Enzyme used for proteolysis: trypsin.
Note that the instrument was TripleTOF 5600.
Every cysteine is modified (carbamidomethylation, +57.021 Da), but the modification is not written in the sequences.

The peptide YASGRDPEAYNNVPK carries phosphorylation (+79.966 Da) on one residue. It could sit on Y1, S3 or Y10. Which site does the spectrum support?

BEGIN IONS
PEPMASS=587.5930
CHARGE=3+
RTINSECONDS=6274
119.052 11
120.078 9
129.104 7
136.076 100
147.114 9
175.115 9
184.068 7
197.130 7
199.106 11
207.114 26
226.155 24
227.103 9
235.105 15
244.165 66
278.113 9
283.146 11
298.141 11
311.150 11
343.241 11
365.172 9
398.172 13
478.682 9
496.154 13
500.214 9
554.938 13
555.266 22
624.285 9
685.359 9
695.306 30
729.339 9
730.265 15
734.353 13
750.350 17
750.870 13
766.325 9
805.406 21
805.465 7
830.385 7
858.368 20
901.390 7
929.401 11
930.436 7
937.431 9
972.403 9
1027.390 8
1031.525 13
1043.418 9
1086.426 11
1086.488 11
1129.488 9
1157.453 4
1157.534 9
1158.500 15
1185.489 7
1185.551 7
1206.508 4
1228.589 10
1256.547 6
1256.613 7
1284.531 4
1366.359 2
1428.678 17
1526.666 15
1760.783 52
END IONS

S3 carries the modification: YAS[+79.9663]GRDPEAYNNVPK. The evidence from b(2) at 235.105 and y(13) at 1526.666 fits S3 and not Y1. When tested against b(6) at 730.265, y(7) at 805.406 and y(9) at 1031.525, the placement at S3 holds and the placement at Y10 does not.

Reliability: 0.99
Labelled peaks: y(1)-H2O = 129.104, imm(Y) = 136.076, y(1) = 147.114, internal VP = 197.130, internal PE-CO = 199.106, a(2) = 207.114, y(2)-H2O = 226.155, internal PE = 227.103, b(2) = 235.105, y(2) = 244.165, internal YN = 278.113, internal PEA = 298.141, b(7)-H3PO4++ = 365.172, b(8)++ = 478.682, internal S[+79.9663]GRD = 496.154, precursor-H3PO4+++ = 554.938, b(7)-H3PO4 = 729.339, b(6) = 730.265, y(7) = 805.406, b(8)-H3PO4 = 858.368, b(9)-H3PO4 = 929.401, b(9) = 1027.390, y(9) = 1031.525, b(11)-H3PO4 = 1206.508, y(13)-H3PO4 = 1428.678, y(13) = 1526.666